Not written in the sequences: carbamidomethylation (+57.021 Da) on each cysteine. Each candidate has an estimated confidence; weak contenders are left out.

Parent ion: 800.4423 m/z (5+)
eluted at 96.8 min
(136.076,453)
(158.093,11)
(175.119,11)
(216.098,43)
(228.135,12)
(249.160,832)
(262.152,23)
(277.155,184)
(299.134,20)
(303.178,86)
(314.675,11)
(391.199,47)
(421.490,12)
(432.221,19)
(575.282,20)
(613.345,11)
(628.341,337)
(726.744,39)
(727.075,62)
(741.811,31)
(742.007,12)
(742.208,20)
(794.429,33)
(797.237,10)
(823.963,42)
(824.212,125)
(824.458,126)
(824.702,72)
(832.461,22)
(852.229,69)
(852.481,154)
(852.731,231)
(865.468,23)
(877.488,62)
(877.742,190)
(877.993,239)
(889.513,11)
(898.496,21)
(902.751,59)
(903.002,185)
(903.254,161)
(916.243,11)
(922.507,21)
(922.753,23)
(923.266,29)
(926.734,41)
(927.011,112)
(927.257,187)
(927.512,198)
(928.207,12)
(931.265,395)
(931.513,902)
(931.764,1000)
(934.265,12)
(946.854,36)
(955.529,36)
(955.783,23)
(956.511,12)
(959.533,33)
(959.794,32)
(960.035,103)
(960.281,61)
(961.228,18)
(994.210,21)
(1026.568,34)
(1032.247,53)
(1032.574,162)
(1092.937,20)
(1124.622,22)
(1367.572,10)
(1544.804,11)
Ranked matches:
- YINTTLVSRIGSVTISDVLEIHRRVLGYVDPVEAGR: 0.90
Modifications: none
Bonds covered: 10 of 35
From protein: Protein adenylyltransferase FICD (FICD, Q9BVA6)
Taxon: Homo sapiens
Assigned peaks: y1 175.12, y3 303.18, y4 432.22, y6 628.34, y6^2+ 314.68, y19^3+ 726.74, y23^3+ 865.47, y24^3+ 898.50, y25^3+ 927.51, b2 277.16, b3 391.20, y1-NH3 158.09, b5-H2O 575.28, a2 249.16, immonium Y 136.08, y19^3+ isotope 727.08

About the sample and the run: The biological source of the sample is Homo sapiens. Experimental condition: method: LC-MS/MS Q Exactive. Cleavage enzyme: trypsin. Which fragmentation method? HCD.